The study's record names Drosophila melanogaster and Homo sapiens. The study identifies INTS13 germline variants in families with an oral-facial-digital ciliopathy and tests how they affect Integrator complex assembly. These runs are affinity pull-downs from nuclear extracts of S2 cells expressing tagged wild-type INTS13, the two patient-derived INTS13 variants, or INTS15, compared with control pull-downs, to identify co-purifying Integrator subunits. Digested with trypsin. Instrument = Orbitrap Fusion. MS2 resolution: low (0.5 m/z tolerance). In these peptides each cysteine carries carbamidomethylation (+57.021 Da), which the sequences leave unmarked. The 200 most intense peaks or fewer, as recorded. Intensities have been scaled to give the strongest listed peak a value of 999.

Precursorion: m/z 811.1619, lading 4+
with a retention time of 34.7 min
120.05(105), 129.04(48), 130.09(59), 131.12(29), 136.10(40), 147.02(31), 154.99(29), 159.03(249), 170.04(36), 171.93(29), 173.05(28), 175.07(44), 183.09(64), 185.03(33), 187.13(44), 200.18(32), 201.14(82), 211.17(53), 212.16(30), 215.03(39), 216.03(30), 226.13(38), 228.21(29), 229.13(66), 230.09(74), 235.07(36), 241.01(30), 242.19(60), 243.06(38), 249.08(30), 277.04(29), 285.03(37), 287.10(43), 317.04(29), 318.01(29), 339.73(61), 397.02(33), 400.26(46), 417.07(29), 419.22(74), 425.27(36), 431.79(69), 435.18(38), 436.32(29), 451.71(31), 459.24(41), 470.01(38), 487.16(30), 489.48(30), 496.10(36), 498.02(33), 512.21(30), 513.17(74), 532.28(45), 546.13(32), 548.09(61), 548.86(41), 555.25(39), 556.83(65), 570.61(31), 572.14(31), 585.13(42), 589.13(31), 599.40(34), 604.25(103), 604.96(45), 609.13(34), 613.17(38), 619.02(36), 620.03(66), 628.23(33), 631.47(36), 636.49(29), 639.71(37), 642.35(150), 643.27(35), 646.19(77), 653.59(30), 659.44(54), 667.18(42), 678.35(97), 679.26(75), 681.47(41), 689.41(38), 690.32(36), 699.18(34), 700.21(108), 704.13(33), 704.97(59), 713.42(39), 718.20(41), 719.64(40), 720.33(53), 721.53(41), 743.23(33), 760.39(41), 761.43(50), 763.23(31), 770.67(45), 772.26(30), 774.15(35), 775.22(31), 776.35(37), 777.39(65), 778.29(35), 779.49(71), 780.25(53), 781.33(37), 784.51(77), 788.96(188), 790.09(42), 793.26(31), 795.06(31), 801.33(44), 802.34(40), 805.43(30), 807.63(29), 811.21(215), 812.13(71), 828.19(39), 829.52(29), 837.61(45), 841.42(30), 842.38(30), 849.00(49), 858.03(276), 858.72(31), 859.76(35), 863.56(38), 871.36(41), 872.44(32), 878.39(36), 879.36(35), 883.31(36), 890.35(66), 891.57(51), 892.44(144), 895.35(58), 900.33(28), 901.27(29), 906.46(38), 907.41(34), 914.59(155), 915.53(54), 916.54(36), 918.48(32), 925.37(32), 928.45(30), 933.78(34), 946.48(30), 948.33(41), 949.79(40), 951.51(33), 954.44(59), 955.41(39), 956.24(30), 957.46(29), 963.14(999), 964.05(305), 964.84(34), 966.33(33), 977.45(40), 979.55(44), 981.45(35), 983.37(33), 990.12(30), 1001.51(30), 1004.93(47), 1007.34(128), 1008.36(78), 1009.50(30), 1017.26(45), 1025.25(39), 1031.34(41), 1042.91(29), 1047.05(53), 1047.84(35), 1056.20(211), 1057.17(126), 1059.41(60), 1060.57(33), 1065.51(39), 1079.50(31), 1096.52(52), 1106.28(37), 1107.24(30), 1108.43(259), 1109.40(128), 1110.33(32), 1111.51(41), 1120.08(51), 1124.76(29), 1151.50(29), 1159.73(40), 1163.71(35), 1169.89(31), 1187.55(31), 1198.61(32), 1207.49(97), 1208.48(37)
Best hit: VENGLSTQSSQWPLFESLQFLGDHIRPR
Estimated confidence: high
Alternatives: none in contention
Modified residues: none; Theoretical neutral mass: 3240.6316 Da; Error: -4.0 ppm; Matched intensity: 23%; Bond coverage: 8 of 27; Taxon: Drosophila melanogaster; Measured neutral mass: 3240.618 Da
Marked peaks: 678.35 = y5, 858.03 = y14++, 914.59 = y15++, 963.14 = y16++, 642.35 = y16+++, 1056.20 = y17++, 1207.49 = y20++, 229.13 = b2, 400.26 = b4, 604.25 = y15-H2O+++, 201.14 = a2, 120.05 = Imm-F, 159.03 = Imm-W